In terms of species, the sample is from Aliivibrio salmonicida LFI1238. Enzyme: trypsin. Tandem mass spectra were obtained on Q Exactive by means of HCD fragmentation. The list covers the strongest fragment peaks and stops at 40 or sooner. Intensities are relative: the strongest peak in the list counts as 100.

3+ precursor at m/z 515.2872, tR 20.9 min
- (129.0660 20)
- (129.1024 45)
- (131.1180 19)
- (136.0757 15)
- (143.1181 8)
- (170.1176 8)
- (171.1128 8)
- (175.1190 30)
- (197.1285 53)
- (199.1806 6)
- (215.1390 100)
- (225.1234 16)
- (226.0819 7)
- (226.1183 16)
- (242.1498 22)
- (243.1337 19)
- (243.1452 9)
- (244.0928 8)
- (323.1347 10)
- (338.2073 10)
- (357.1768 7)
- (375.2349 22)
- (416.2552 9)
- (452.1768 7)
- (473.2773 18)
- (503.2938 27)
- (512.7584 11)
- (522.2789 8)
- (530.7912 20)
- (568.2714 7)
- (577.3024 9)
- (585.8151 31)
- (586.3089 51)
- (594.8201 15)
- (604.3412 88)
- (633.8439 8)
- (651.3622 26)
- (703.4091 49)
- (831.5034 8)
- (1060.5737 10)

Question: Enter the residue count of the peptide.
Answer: It contains 13 residues.

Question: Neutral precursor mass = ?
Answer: Multiplying (m/z − 1.00728) by 3 gives a neutral mass of 1542.840 Da.

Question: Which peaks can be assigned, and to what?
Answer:
ion	m/z
y(1)	175.1190
a(2)	215.1390
b(2)-H2O	225.1234
LQ internal	242.1498
b(2)	243.1337
y(4)-H2O^2+	243.1452
QD internal	244.0928
b(3)-H2O	338.2073
LQD internal	357.1768
y(3)	375.2349
y(7)^2+	416.2552
y(8)^2+	473.2773
y(4)	503.2938
y(9)-NH3^2+	522.2789
y(9)^2+	530.7912
y(10)-H2O^2+	585.8151
y(10)-NH3^2+	586.3089
y(10)^2+	594.8201
y(5)	604.3412
y(11)^2+	651.3622
y(6)	703.4091
y(7)	831.5034
y(9)	1060.5737

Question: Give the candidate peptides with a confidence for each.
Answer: EILQDNKVTQSLR (prob. 0.99)

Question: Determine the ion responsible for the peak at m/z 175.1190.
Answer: It is y(1) at m/z 175.1190: the last residue (R), charge 1+.